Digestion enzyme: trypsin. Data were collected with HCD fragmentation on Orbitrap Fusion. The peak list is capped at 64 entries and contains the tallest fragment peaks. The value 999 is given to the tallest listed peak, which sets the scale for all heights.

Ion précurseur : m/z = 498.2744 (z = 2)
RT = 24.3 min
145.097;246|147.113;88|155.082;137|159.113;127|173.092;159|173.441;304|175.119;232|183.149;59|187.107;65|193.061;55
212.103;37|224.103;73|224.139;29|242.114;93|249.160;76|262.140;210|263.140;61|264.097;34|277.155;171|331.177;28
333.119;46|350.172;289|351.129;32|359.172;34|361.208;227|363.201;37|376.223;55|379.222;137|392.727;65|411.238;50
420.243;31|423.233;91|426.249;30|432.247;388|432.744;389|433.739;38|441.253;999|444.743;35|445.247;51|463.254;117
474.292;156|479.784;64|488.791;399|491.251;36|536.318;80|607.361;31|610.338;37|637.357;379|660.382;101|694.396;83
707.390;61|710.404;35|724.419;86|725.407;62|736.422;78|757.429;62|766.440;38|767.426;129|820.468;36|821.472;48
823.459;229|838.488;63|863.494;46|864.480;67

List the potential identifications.
ATSVYLVDK
Confidence: very high
Could also be: -

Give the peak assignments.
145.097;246 a2|147.113;88 y1|155.082;137 b2-18|159.113;127 unassigned|173.092;159 b2|173.441;304 unassigned|175.119;232 unassigned|183.149;59 unassigned|187.107;65 unassigned|193.061;55 unassigned
212.103;37 unassigned|224.103;73 unassigned|224.139;29 unassigned|242.114;93 b3-18|249.160;76 unassigned|262.140;210 y2|263.140;61 unassigned|264.097;34 unassigned|277.155;171 unassigned|331.177;28 unassigned
333.119;46 unassigned|350.172;289 internal SVY|351.129;32 unassigned|359.172;34 unassigned|361.208;227 y3|363.201;37 unassigned|376.223;55 internal VYL|379.222;137 unassigned|392.727;65 unassigned|411.238;50 unassigned
420.243;31 unassigned|423.233;91 unassigned|426.249;30 unassigned|432.247;388 unassigned|432.744;389 unassigned|433.739;38 unassigned|441.253;999 unassigned|444.743;35 unassigned|445.247;51 unassigned|463.254;117 internal SVYL
474.292;156 y4|479.784;64 unassigned|488.791;399 unassigned|491.251;36 internal YLVD|536.318;80 unassigned|607.361;31 unassigned|610.338;37 unassigned|637.357;379 y5|660.382;101 unassigned|694.396;83 unassigned
707.390;61 unassigned|710.404;35 unassigned|724.419;86 unassigned|725.407;62 unassigned|736.422;78 y6|757.429;62 unassigned|766.440;38 unassigned|767.426;129 unassigned|820.468;36 unassigned|821.472;48 unassigned
823.459;229 y7|838.488;63 unassigned|863.494;46 unassigned|864.480;67 unassigned

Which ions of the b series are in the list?
b2.